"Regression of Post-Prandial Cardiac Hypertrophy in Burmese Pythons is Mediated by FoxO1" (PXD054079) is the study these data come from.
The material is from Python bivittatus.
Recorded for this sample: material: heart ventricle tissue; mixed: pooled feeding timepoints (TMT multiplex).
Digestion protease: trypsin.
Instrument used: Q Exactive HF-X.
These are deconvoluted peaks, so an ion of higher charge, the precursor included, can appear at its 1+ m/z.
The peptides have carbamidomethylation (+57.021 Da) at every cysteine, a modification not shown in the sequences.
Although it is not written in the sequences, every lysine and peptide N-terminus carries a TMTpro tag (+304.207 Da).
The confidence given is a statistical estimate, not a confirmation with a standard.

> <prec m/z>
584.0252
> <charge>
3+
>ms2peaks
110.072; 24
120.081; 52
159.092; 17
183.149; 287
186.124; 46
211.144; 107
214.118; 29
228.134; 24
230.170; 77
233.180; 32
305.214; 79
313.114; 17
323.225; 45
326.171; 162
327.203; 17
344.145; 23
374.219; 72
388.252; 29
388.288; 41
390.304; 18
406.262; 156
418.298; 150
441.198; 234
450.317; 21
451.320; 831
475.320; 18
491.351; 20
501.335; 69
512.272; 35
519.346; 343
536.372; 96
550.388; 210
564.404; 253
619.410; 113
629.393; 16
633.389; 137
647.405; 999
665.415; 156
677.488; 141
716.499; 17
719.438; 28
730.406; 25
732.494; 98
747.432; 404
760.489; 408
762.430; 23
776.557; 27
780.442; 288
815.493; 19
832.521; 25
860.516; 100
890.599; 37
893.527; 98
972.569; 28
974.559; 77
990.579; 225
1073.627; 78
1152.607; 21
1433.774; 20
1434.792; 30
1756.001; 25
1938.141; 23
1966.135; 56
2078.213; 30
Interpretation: TLQIPLDDVK, 99%
Molecular formula: C67[13C]14H138N14[15N]4O23; Matched intensity: 67%; Backbone bonds with an ion: 9 of 9; Protein match: Large ribosomal subunit protein mL38 (MRPL38, A0A9F2R6D7); Location: 127-136; Observed mass: 1749.054 Da
Assignments: {"183.15": "internal-IP-CO", "211.14": "internal-IP", "305.21": "intact tag", "326.17": "internal-PLD", "344.15": "internal-LDD", "406.26": "b1", "441.20": "internal-PLDD", "451.32": "y1", "491.35": "a2", "501.34": "b2-H2O", "519.35": "b2", "550.39": "y2", "619.41": "a3", "629.39": "b3-H2O", "647.41": "b3", "665.42": "y3", "732.49": "a4", "760.49": "b4", "762.43": "y4-H2O", "780.44": "y4", "893.53": "y5", "972.57": "y6-H2O", "990.58": "y6"}